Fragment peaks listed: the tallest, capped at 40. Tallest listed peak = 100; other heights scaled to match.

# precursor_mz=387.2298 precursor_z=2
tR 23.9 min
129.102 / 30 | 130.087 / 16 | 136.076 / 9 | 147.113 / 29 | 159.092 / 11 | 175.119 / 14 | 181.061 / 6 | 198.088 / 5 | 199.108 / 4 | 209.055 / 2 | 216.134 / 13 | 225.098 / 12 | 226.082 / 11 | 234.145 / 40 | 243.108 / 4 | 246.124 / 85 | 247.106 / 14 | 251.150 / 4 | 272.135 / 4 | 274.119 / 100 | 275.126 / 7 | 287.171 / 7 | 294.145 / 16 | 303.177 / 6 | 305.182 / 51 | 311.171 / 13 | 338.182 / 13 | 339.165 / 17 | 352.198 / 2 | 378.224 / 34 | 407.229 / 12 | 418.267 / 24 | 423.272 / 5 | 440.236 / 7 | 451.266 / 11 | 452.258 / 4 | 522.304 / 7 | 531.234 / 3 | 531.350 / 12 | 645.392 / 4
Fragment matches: {"147.113": "y1", "234.145": "y2", "305.182": "y3", "418.267": "y4", "531.350": "y5", "645.392": "y6", "243.108": "b2", "129.102": "y1-H2O", "130.087": "y1-NH3", "216.134": "y2-H2O", "287.171": "y3-H2O", "225.098": "b2-H2O", "226.082": "b2-NH3", "338.182": "b3-H2O", "339.165": "b3-NH3", "451.266": "b4-H2O", "522.304": "b5-H2O", "378.224": "p-H2O^2"}
Call: QNLLASK
Reliability: 0.99
Next best: n/a
Modifications: none
Molecular formula: C33H60N10O11
Error: +1.0 ppm
Bond coverage: 6 of 6
Observed mass: 772.445 Da

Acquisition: Biological source: Bos taurus. Experimental condition: material: lens cortex (laser capture microdissected). Digestion: trypsin. Tandem mass spectra were obtained on Q Exactive Plus by means of HCD fragmentation.